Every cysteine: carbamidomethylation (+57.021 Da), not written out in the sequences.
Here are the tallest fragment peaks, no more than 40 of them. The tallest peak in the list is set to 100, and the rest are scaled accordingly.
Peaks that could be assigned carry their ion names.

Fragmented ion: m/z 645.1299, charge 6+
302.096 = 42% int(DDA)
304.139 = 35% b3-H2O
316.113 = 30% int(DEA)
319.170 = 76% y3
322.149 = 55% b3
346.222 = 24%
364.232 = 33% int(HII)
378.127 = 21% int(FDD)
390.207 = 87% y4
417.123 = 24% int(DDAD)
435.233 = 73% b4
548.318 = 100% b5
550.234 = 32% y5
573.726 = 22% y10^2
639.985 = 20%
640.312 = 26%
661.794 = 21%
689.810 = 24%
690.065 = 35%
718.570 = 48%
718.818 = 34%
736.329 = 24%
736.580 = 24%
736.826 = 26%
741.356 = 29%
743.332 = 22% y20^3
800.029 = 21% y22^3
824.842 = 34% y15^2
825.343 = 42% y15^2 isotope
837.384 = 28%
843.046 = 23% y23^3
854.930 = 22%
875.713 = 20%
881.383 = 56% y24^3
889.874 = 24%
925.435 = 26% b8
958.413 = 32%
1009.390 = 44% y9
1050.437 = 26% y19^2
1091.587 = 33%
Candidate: SPHIIFDDADIDEAVKNAHEGLFANHGQNCCAGSR
Certainty: fairly confident, 90%
Runners-up: none found
Molecular formula: C162H245N51O56S2 | Precursor error: +0.6 ppm | Explained intensity: 65% | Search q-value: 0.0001 | From protein: Aldehyde dehydrogenase domain-containing protein (TRIADDRAFT_37388, B3RSM8) | Position in protein: 267-301 | Observed mass: 3864.736 Da | Order not fixed by the main ion series: S1-H3, F6-D8, A9-I11, A14-V15, N17-E20, G21-N25, G27-C30, G33-R35

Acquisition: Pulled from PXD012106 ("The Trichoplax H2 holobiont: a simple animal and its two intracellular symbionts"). Sample species: Trichoplax sp. H2. Sample conditions: material: whole animals. Proteolysis: trypsin. The instrument in this experiment was Q Exactive; ions were fragmented by HCD.